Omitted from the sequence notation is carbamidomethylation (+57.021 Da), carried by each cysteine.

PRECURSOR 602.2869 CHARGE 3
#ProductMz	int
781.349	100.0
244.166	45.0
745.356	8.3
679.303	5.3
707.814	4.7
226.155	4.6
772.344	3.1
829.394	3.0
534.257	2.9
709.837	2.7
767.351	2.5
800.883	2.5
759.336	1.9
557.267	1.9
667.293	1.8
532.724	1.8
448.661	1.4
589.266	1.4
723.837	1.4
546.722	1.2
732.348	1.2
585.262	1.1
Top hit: FGPYYTEPVIAGLDPK + a calcium ion in place of two protons (+37.947 Da) (site open)
Confidence: 40%
Could also be: none
Assignments:
244.166 → y2
800.883 → y14++
534.257 → y14+++
829.394 → y15++
226.155 → y2-H2O

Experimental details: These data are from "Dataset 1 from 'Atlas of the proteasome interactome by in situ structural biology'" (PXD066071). In terms of species, the sample is from Homo sapiens. Conditions of this sample: treatment: in situ SDA crosslinking with UV; fraction: SEC fraction 8. Digest: trypsin. For these measurements the instrument was Orbitrap Eclipse.